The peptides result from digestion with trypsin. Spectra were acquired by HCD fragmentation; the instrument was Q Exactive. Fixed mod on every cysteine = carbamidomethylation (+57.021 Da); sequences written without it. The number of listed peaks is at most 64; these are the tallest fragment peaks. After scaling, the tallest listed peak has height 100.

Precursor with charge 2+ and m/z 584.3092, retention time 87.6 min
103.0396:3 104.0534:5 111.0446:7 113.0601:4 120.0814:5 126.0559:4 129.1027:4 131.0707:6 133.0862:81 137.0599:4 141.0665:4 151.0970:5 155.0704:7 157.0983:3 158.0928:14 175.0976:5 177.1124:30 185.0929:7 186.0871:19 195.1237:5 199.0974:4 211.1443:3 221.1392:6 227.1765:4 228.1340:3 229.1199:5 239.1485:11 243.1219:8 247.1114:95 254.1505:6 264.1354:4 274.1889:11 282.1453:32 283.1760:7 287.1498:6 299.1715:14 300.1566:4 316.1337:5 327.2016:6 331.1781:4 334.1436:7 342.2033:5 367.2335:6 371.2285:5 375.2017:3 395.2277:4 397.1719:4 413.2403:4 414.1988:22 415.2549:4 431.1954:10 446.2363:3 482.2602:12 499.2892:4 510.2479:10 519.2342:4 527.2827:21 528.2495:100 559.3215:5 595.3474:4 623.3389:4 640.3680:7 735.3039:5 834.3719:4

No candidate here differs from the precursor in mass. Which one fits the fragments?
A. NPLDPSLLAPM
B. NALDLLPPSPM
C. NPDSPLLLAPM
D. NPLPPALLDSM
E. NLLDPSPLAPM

Final answer: B, NALDLLPPSPM. The b and y ions that match come to 1 for A, 9 for B, 1 for C, 0 for D and 2 for E.

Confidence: 99%
Fragment assignments: 104.0534: imm(M) | 157.0983: int(PS-CO) | 158.0928: a2 | 185.0929: int(PS) | 186.0871: b2 | 211.1443: int(LP) | 227.1765: int(LL) | 229.1199: int(LD) | 247.1114: y2 | 282.1453: b3-NH3 | 299.1715: b3 | 300.1566: int(ALD) | 316.1337: y3-H2O | 334.1436: y3 | 342.2033: int(LDL) | 395.2277: int(LPPS) | 397.1719: b4-NH3 | 413.2403: int(ALDL) | 414.1988: b4 | 431.1954: y4 | 499.2892: a5 | 527.2827: b5 | 528.2495: y5 | 623.3389: b6-NH3 | 640.3680: b6